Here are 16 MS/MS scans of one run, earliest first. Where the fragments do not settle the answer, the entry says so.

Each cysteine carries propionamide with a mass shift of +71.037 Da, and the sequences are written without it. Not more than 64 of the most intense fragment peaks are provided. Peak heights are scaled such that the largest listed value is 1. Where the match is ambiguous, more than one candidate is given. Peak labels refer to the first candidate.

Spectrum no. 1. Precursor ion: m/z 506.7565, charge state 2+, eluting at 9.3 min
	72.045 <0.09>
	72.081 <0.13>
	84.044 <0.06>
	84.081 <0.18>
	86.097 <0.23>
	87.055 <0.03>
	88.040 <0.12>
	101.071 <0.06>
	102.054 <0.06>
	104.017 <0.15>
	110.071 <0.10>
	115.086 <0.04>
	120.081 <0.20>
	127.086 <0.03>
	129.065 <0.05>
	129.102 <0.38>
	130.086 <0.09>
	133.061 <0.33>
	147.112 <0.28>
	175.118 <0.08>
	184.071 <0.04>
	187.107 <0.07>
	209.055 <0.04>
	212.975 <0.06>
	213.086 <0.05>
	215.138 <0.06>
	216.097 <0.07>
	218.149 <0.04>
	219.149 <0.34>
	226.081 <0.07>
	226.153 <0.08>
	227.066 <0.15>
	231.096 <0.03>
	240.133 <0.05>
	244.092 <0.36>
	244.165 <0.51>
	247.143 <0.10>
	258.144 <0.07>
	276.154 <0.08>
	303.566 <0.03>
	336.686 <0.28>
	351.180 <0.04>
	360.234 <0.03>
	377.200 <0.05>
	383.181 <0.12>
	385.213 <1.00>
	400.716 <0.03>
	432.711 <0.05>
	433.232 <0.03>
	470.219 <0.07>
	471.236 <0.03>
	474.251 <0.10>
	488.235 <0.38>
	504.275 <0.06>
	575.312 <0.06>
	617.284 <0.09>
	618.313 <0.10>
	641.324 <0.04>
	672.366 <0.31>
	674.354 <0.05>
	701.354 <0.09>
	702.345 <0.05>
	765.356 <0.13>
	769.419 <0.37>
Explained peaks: 147.112 = y1 | 218.149 = y2 | 504.275 = y5 | 575.312 = y6 | 672.366 = y7 | 336.686 = y7++ | 769.419 = y8 | 385.213 = y8++ | 244.092 = b2 | 129.102 = y1-H2O | 130.086 = y1-NH3 | 226.081 = b2-H2O | 227.066 = b2-NH3 | 88.040 = a1 | 216.097 = a2 | 240.133 = int PAA | 84.044 = immonium Q-NH3 | 84.081 = immonium K-NH3 | 101.071 = immonium Q
Proposed sequence: DQPPAASQAK
Match confidence: 0.99
Not ruled out: none in contention

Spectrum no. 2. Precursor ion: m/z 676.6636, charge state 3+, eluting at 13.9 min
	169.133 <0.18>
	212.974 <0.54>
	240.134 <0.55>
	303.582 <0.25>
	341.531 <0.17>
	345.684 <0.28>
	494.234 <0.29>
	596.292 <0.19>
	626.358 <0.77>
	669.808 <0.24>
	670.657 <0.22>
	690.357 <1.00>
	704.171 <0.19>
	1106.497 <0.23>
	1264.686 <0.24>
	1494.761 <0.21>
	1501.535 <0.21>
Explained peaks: 494.234 = y4 | 690.357 = y6 | 345.684 = y6++ | 1106.497 = y10 | 669.808 = b12++ | 626.358 = y6-CH4SO | 240.134 = b2-H2O | 596.292 = b11-H2O++ | 670.657 = p-H2O+++
Proposed sequence: EKTVQQHAGETEPVATM(ox)R
Match confidence: 0.60
Not ruled out: none of these - 0.40

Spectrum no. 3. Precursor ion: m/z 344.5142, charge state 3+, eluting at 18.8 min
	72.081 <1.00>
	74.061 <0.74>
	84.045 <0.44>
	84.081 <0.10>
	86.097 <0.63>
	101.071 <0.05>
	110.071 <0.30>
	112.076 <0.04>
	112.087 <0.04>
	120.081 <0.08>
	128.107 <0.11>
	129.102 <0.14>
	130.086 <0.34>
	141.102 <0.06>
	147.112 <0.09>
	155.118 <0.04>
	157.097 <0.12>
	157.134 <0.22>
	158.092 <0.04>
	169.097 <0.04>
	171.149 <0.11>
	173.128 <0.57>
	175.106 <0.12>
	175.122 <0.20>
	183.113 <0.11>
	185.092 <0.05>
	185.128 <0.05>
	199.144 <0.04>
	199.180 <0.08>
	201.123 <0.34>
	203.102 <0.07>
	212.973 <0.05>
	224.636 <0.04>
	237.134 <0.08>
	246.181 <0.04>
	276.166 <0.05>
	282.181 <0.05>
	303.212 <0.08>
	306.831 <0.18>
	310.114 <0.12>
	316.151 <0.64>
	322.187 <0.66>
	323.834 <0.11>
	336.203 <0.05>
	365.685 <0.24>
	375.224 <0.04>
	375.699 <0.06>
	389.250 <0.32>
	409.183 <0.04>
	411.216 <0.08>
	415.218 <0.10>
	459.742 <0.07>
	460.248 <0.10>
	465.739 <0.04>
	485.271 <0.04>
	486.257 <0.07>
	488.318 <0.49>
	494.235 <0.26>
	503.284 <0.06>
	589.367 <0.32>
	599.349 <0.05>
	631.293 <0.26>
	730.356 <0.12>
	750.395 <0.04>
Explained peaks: 175.122 = y1 | 322.187 = y2 | 494.235 = y4 | 631.293 = y5 | 316.151 = y5++ | 730.356 = y6 | 365.685 = y6++ | 415.218 = y7++ | 465.739 = y8++ | 203.102 = b2 | 158.092 = y1-NH3 | 185.092 = b2-H2O | 74.061 = a1 | 175.106 = a2 | 171.149 = int VV-CO | 173.128 = int TV-CO | 183.113 = int TV-H2O | 199.144 = int VV | 201.123 = int TV | 237.134 = int VH | 310.114 = int HGD | 336.203 = int VVH | 409.183 = int VHGD | 72.081 = immonium V | 110.071 = immonium H | 112.087 = immonium R-NH3 | 120.081 = immonium F
Proposed sequence: TTVVHGDFR
Match confidence: 0.99
Not ruled out: none in contention

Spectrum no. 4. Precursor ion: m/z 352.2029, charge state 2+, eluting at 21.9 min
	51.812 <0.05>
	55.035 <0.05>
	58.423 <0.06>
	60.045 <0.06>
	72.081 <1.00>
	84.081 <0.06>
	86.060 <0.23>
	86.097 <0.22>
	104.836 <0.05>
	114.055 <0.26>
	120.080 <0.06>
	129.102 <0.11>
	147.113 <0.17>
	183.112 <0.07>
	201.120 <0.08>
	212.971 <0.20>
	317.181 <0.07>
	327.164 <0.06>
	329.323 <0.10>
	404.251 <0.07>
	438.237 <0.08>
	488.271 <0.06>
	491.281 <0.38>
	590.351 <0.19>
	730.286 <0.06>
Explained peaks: 147.113 = y1 | 404.251 = y4 | 491.281 = y5 | 590.351 = y6 | 114.055 = b1 | 129.102 = y1-H2O | 86.060 = a1 | 60.045 = immonium S | 72.081 = immonium V | 84.081 = immonium K-NH3
Proposed sequence: (ac)-AVSTGVK
Match confidence: 0.99
Not ruled out: none in contention

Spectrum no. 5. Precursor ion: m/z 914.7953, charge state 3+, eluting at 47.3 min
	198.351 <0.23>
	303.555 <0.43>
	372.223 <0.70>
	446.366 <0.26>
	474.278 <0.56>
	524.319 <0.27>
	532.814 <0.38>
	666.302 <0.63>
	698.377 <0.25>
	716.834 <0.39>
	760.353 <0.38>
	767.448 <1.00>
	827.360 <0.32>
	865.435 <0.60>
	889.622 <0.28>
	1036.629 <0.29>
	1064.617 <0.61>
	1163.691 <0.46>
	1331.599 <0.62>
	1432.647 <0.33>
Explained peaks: 372.223 = y3 | 760.353 = y6 | 1331.599 = y12 | 666.302 = y12++ | 1432.647 = y13 | 716.834 = y13++ | 767.448 = b7 | 1064.617 = b10 | 532.814 = b10++ | 1163.691 = b11 | 474.278 = b9-H2O++ | 1036.629 = a10
Proposed sequence: IRVNAVNPTVVM(ox)TPM(ox)GQAAWSDPQK
Match confidence: 0.90
Not ruled out: none in contention

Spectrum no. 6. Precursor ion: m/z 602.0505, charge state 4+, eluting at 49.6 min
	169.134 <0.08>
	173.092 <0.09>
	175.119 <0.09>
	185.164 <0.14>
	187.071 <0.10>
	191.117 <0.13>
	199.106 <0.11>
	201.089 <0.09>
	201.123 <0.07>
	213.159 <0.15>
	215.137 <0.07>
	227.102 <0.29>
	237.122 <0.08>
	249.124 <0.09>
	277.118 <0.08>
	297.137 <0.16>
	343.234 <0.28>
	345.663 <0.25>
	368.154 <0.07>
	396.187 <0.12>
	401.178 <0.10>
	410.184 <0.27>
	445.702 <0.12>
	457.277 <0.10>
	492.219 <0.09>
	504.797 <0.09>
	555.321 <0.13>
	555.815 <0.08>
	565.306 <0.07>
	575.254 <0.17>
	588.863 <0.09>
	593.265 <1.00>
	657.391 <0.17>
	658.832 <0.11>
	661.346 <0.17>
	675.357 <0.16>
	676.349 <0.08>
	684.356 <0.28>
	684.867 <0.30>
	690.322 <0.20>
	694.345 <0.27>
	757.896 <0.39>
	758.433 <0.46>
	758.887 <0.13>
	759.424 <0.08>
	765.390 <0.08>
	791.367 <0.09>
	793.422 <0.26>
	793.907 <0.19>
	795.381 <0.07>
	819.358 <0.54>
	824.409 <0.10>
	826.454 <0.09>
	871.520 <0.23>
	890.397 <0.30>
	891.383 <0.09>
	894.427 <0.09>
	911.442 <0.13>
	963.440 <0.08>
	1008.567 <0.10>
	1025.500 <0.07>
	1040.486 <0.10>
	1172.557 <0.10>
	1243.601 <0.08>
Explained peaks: 343.234 = y3 | 759.424 = y7 | 555.815 = y10++ | 793.907 = y14++ | 593.265 = b5 | 297.137 = b5++ | 690.322 = b6 | 345.663 = b6++ | 819.358 = b7 | 410.184 = b7++ | 890.397 = b8 | 445.702 = b8++ | 676.349 = y12-NH3++ | 575.254 = b5-H2O | 401.178 = b7-H2O++ | 237.122 = a2 | 791.367 = a7 | 173.092 = int EA-CO | 199.106 = int PE-CO | 201.089 = int EA | 201.123 = int SL | 215.137 = int LT | 227.102 = int PE | 249.124 = int FE-CO | 277.118 = int FE | 368.154 = int ETH | 492.219 = int YRGD
Proposed sequence: TYRGDPEAFEETHLTSLDPVK
Match confidence: 0.90
Not ruled out: none in contention
Looks chimeric with: HVSIQEAESYAESVGAK (3+, m/z 602.29): 565.306 = b5 | 661.346 = y7 | 765.390 = b7 | 824.409 = y8 | 894.427 = b8 | 911.442 = y9 | 1040.486 = y10

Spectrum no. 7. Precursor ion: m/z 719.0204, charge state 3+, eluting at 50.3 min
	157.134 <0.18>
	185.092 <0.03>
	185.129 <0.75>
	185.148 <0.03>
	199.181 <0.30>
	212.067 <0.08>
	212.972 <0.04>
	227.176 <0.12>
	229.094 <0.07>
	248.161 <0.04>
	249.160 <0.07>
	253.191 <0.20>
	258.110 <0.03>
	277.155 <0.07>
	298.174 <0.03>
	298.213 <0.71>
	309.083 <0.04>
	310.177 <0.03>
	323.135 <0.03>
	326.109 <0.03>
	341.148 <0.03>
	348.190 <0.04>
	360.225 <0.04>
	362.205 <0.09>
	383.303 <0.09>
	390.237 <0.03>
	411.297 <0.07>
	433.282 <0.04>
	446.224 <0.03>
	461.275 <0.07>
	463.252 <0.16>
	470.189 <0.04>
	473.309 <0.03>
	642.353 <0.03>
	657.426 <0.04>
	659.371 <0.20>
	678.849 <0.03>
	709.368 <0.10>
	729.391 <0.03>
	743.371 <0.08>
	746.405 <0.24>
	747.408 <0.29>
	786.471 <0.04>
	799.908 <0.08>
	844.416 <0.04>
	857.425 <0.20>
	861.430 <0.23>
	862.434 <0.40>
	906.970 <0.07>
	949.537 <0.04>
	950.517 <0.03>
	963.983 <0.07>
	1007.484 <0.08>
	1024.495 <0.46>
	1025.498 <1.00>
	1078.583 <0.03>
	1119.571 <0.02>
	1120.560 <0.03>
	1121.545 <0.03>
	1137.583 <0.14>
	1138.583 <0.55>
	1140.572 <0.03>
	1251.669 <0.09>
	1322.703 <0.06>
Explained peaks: 310.177 = y2 | 678.849 = y11++ | 743.371 = y12++ | 799.908 = y13++ | 857.425 = y14++ | 906.970 = y15++ | 963.983 = y16++ | 229.094 = b2 | 212.067 = b2-NH3 | 326.109 = b3-NH3
Proposed sequence: NNNVDIEVDRLSNYQAYK
Match confidence: 0.90
Not ruled out: none in contention
Looks chimeric with: IAIIYDSPVTNTK (2+, m/z 717.89): 185.129 = b2 | 248.161 = y2 | 298.213 = b3 | 362.205 = y3 | 411.297 = b4 | 463.252 = y4 | 659.371 = y6 | 746.405 = y7 | 861.430 = y8 | 1024.495 = y9 | 1137.583 = y10

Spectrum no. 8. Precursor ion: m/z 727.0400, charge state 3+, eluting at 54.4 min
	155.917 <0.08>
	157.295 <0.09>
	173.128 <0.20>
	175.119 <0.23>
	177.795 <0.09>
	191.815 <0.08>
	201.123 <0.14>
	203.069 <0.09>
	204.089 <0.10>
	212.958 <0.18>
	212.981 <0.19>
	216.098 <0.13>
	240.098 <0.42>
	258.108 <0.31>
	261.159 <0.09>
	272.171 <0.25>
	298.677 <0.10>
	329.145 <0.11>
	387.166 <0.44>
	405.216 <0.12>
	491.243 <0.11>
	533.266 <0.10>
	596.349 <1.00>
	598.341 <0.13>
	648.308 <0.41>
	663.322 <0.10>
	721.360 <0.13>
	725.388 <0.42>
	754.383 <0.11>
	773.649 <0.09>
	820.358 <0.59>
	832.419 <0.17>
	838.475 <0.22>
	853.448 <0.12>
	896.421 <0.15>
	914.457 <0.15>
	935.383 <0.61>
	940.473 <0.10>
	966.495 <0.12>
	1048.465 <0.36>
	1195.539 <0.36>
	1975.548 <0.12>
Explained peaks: 175.119 = y1 | 272.171 = y2 | 596.349 = y5 | 298.677 = y5++ | 725.388 = y6 | 838.475 = y7 | 754.383 = b6 | 853.448 = b7 | 940.473 = b8 | 1195.539 = b11-H2O | 721.360 = p-NH3+++
Proposed sequence: YKVSFEVSDASQLEPVQPR
Match confidence: 0.90
Not ruled out: none in contention
Looks chimeric with: EQFLDGDGWTER (2+, m/z 726.82): 258.108 = b2 | 648.308 = y5 | 820.358 = y7 | 935.383 = y8 | 1048.465 = y9

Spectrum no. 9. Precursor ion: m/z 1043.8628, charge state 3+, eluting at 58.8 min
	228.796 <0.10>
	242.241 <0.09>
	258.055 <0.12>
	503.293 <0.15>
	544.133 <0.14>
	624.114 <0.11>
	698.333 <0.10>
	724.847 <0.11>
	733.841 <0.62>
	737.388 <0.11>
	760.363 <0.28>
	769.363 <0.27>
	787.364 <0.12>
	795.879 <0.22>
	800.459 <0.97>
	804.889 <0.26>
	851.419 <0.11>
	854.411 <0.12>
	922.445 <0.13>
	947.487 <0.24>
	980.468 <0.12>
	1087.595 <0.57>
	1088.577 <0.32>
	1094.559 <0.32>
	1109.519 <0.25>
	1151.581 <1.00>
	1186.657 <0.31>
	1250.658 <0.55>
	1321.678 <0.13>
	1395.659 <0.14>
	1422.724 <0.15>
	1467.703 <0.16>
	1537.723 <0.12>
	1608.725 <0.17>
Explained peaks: 503.293 = y4 | 800.459 = y7 | 947.487 = y8 | 1094.559 = y9 | 1151.581 = y10 | 1250.658 = y11 | 1321.678 = y12 | 1422.724 = y13 | 737.388 = b7 | 980.468 = b9 | 1109.519 = b10 | 1395.659 = b13 | 698.333 = b13++ | 733.841 = b14++ | 1537.723 = b15 | 769.363 = b15++ | 804.889 = b16++ | 854.411 = b17++ | 1186.657 = y11-CH4SO | 724.847 = b14-H2O++ | 760.363 = b15-H2O++ | 795.879 = b16-H2O++
Proposed sequence: HQGTITVNEEGTQAAAVTAVGFM(ox)PLSTQVR
Match confidence: 0.99
Not ruled out: none in contention

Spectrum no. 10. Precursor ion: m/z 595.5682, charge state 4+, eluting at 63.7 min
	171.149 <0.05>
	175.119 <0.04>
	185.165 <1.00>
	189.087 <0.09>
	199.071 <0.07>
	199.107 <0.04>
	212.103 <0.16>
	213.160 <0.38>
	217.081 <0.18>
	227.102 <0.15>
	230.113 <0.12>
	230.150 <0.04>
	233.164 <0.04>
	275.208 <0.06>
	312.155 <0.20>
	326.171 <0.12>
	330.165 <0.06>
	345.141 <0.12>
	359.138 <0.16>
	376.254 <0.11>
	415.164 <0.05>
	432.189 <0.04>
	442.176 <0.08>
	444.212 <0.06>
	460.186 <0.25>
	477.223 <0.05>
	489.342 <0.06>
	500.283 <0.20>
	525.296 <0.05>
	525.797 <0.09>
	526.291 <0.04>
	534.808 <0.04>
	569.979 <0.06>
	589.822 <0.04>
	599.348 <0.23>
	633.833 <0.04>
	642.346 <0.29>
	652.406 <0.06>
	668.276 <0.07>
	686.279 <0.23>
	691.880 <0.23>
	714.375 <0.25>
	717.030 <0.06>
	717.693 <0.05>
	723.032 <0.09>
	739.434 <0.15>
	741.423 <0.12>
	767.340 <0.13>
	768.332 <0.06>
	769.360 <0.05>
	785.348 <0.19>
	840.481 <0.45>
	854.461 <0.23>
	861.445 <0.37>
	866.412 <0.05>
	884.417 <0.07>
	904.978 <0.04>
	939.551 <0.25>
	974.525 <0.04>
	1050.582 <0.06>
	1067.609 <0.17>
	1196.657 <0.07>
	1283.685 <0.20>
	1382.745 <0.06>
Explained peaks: 275.208 = y2 | 376.254 = y3 | 489.342 = y4 | 652.406 = y5 | 739.434 = y6 | 840.481 = y7 | 939.551 = y8 | 1067.609 = y9 | 1196.657 = y10 | 1283.685 = y11 | 642.346 = y11++ | 1382.745 = y12 | 691.880 = y12++ | 854.461 = y15++ | 569.979 = y15+++ | 904.978 = y16++ | 723.032 = y19+++ | 213.160 = b2 | 1050.582 = y9-NH3 | 525.797 = y9-NH3++ | 589.822 = y10-H2O++ | 633.833 = y11-NH3++ | 185.165 = a2 | 189.087 = int TS | 199.107 = int TP | 212.103 = int PN | 227.102 = int PE | 230.150 = int TK | 326.171 = int PEV | 345.141 = int SEQ | 359.138 = int PNM(ox) | 460.186 = int PNM(ox)T | 686.279 = int PNM(ox)TPE
Proposed sequence: LVPNM(ox)TPEVVSEQVTSYLTKK
Match confidence: 0.99
Not ruled out: none in contention
Looks chimeric with: DTIFDVPVER (2+, m/z 595.81): 175.119 = y1 | 217.081 = b2 | 330.165 = b3 | 500.283 = y4 | 599.348 = y5 | 714.375 = y6 | 861.445 = y7 | 974.525 = y8

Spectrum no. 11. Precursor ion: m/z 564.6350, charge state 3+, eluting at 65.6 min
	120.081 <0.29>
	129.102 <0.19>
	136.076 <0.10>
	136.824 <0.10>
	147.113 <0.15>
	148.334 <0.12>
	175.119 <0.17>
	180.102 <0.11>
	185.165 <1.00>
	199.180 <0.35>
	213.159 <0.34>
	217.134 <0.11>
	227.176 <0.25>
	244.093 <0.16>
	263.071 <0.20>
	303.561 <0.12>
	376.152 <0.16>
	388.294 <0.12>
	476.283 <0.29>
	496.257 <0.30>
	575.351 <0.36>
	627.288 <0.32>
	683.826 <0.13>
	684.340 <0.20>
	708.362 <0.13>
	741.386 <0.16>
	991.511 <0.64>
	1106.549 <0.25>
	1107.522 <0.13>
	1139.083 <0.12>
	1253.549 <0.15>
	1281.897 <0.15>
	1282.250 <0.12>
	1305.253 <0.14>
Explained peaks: 147.113 = y1 | 388.294 = y3 | 991.511 = y8 | 496.257 = y8++ | 1106.549 = y9 | 1253.549 = y10 | 627.288 = y10++ | 683.826 = y11++ | 213.159 = b2 | 129.102 = y1-H2O | 185.165 = a2 | 199.180 = int IL-CO | 227.176 = int IL | 263.071 = int M(ox)D | 376.152 = int LM(ox)D | 120.081 = immonium F
Proposed sequence: LVILM(ox)DPFEDDLKK
Match confidence: 0.99
Not ruled out: none in contention

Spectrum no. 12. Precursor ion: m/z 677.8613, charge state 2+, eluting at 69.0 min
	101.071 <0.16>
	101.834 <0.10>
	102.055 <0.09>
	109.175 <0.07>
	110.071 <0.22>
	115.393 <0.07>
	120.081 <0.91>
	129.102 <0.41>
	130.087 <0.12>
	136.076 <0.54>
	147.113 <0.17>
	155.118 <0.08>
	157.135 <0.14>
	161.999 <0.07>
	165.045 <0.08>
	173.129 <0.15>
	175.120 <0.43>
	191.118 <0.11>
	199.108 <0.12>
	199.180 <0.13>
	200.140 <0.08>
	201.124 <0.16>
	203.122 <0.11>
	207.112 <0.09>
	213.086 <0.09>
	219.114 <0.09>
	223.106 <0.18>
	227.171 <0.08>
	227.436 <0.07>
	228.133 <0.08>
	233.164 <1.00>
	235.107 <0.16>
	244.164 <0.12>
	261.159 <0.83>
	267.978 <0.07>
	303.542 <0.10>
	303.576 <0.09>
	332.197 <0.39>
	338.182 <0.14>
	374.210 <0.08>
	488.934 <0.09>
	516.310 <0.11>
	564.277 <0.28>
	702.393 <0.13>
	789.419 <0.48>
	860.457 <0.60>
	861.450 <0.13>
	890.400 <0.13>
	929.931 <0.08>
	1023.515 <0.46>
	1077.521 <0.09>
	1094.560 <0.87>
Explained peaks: 175.120 = y1 | 516.310 = y4 | 702.393 = y5 | 789.419 = y6 | 860.457 = y7 | 1023.515 = y8 | 1094.560 = y9 | 261.159 = b2 | 332.197 = b3 | 1077.521 = y9-NH3 | 233.164 = a2 | 191.118 = int FA-CO | 207.112 = int AY-CO | 219.114 = int FA | 235.107 = int AY | 102.055 = immonium E | 120.081 = immonium F | 136.076 = immonium Y
Proposed sequence: LFAYASWEVLR
Match confidence: 0.99
Not ruled out: none in contention

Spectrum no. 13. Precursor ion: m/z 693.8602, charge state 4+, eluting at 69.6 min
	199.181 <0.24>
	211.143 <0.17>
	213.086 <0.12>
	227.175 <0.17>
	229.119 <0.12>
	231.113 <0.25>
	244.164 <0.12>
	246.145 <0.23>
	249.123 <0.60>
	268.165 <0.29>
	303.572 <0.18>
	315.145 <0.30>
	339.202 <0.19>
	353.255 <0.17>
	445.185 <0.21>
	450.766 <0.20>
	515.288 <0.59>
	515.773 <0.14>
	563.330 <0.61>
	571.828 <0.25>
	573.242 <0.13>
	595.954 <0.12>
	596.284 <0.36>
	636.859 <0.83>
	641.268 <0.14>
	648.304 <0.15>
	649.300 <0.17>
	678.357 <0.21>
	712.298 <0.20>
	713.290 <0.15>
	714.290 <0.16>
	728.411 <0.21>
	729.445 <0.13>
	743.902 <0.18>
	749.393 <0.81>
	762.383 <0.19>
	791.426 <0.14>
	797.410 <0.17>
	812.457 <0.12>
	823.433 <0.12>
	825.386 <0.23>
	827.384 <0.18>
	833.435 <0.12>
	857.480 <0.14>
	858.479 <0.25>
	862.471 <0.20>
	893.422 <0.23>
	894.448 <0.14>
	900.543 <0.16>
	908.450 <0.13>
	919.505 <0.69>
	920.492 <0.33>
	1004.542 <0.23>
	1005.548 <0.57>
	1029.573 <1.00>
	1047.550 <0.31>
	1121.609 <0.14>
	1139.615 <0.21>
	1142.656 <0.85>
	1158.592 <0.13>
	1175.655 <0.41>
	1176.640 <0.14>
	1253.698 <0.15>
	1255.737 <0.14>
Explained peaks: 244.164 = y2 | 563.330 = y4 | 678.357 = y5 | 749.393 = y6 | 862.471 = y7 | 919.505 = y8 | 1047.550 = y9 | 743.902 = y13++ | 515.773 = y9-NH3++ | 1158.592 = y10-NH3 | 445.185 = b3-H2O | 573.242 = b4-H2O | 249.123 = a2 | 339.202 = int PLQ
Proposed sequence: EFWQVLRDPDTPLQQGIADYRPK
Match confidence: 0.90
Not ruled out: none in contention

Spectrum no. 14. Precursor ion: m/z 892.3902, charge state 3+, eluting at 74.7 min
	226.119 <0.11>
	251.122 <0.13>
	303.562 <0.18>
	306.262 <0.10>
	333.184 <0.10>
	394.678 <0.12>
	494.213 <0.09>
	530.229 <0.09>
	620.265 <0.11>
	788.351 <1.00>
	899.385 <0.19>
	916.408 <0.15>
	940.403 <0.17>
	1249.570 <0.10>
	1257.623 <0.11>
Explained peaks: 333.184 = y3 | 620.265 = y6 | 788.351 = y8 | 394.678 = y8++ | 916.408 = y9 | 1257.623 = y12 | 899.385 = y9-NH3 | 251.122 = a2 | 226.119 = int QP
Proposed sequence: MFSSGIDLM(ox)DM(ox)ASDLLQPAGDDSAR
Match confidence: 0.20
Not ruled out: M(ox)FSSGIDLMDM(ox)ASDLLQPAGDDSAR - 0.20; M(ox)FSSGIDLM(ox)DMASDLLQPAGDDSAR - 0.20; none of these - 0.40

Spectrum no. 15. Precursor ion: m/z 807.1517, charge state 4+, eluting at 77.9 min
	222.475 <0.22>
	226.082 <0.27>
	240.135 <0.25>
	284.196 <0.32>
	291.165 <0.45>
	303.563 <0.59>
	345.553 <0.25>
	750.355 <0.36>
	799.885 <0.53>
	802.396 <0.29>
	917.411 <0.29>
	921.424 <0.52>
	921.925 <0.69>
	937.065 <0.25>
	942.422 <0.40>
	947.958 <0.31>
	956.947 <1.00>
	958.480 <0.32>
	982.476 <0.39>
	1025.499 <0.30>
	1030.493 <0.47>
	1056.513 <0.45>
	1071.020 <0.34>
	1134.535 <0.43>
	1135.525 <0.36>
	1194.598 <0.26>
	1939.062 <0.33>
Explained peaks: 291.165 = y3 | 1056.513 = y9 | 750.355 = y13++ | 799.885 = y14++ | 921.424 = y16++ | 956.947 = y17++ | 1134.535 = y21++ | 284.196 = b3 | 947.958 = y17-H2O++ | 921.925 = y16++ iso1
Proposed sequence: LGIPMSVLM(ox)GANIANEVADEKFCETTIGSK
Match confidence: 0.55
Not ruled out: LGIPM(ox)SVLMGANIANEVADEKFCETTIGSK - 0.30

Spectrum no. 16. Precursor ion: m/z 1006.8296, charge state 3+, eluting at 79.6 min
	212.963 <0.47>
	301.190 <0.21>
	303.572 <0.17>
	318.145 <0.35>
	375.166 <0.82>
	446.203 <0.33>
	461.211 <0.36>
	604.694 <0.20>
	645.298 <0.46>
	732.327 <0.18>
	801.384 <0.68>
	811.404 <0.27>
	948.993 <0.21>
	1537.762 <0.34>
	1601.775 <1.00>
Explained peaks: 811.404 = y8 | 1601.775 = y15 | 801.384 = y15++ | 948.993 = y18++ | 318.145 = b3 | 375.166 = b4 | 446.203 = b5 | 645.298 = b7 | 732.327 = b8
Proposed sequence: (ac)-AFGGAQASYINPVVPFTGM(ox)IQGGLQDGHK
Match confidence: 0.90
Not ruled out: none in contention

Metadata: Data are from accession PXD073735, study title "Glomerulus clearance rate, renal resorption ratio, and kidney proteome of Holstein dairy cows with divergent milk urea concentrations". The sample was obtained from Bos taurus. Conditions of this sample: strain: German Holstein; material: kidney cortex and medulla; medium: total mixed ration, 15% crude protein. Enzymatic digestion was performed using trypsin. Mass spectrometer used: Q Exactive HF.